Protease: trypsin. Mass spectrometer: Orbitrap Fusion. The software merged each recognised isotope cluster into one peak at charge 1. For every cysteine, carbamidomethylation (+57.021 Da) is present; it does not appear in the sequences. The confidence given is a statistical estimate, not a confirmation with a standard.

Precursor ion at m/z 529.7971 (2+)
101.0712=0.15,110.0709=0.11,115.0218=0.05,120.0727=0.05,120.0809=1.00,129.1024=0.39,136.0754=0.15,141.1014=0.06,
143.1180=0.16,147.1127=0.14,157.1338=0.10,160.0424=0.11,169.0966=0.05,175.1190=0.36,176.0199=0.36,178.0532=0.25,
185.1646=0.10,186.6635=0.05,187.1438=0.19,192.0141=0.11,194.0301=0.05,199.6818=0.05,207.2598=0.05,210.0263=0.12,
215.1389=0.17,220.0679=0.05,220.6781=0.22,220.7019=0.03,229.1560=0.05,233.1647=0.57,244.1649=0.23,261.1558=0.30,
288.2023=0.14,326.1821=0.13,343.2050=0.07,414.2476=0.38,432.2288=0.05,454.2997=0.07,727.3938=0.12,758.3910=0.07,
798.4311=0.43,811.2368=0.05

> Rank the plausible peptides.
LFAGESPLPK
Est. probability: 98%
Runners-up: none

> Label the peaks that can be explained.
{"120.0809": "Imm-F", "233.1647": "a2", "798.4311": "y8", "129.1024": "y1-H2O", "261.1558": "b2", "244.1649": "y2", "147.1127": "y1", "727.3938": "y7", "454.2997": "y4"}

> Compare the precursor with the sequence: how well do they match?
The m/z calculates to 529.7977, so the error is -1.1 ppm.

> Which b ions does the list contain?
b2.

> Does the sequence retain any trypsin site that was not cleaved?
None.

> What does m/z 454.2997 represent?
The ion y4 accounts for m/z 454.2997: the last 4 residues (PLPK), charge 1+.